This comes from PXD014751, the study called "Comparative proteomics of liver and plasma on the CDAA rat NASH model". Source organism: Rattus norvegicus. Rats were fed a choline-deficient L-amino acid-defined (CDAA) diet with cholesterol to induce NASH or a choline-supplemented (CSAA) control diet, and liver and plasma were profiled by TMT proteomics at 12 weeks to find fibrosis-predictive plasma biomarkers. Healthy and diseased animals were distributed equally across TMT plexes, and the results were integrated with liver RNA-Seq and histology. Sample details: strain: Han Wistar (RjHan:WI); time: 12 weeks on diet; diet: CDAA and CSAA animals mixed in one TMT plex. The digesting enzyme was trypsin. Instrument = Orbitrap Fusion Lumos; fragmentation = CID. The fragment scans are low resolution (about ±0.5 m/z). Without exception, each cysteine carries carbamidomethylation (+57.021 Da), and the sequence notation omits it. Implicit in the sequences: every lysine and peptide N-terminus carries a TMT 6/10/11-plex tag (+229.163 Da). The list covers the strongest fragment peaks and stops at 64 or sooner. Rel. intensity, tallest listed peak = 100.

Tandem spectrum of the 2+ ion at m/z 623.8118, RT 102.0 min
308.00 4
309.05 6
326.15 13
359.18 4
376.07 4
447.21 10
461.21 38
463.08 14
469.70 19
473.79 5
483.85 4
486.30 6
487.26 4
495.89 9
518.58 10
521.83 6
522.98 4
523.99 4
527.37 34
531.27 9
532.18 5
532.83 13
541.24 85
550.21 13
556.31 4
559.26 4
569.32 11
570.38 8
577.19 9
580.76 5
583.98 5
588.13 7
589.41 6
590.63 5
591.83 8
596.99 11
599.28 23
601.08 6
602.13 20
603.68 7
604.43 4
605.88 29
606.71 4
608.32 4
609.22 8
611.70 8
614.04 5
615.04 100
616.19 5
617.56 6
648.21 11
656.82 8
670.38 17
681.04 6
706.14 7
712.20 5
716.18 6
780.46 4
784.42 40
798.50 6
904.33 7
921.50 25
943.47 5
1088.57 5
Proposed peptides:
  NAAIANHCF (99%)
Modified residues: only the fixed ones
Elemental formula: C51[13C]4H84N15[15N]O15S
Monoisotopic mass: 1245.6127 Da
Precursor mass error: -3.0 ppm
Matched intensity: 49%
Source protein: Beta-ureidopropionase (Upb1, Q03248)
Position in protein: 274-282
Ion assignments: parent-H2O²⁺ at 615.04 | b8²⁺ at 541.24 | b6 at 784.42 | b7²⁺ at 461.21 | b7 at 921.50 | b4 at 599.28 | b5 at 670.38 | y3 at 463.08 | y2 at 326.15 | y5 at 648.21 | y4 at 577.19 | b3 at 486.30 | y2-H2O at 308.00